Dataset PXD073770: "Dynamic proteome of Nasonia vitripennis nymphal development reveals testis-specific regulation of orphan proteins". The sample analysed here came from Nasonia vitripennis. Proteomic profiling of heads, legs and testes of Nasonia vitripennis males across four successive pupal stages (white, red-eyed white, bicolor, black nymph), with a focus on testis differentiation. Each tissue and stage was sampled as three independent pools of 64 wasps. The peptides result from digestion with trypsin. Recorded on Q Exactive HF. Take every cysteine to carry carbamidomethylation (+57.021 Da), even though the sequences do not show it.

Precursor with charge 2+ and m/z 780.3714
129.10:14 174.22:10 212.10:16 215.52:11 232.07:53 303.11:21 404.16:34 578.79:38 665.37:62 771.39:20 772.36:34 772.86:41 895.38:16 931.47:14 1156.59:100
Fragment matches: 665.37 y6 | 931.47 y8 | 1156.59 y10 | 578.79 y10++ | 232.07 b2 | 303.11 b3 | 404.16 b4 | 895.38 b8 | 129.10 y1-H2O
Assignment: ACATPQEHPGHQVK
Confidence: 90%
Modified residues: only the fixed ones; Formula: C65H102N22O21S; Calculated monoisotopic mass: 1558.7311 Da; Precursor error: -1.8 ppm; Bond coverage: 5 of 13; Precursor neutral mass: 1558.728 Da; Residues the ladder does not order: A1-C2, P5-Q6, E7-H8, P9-K14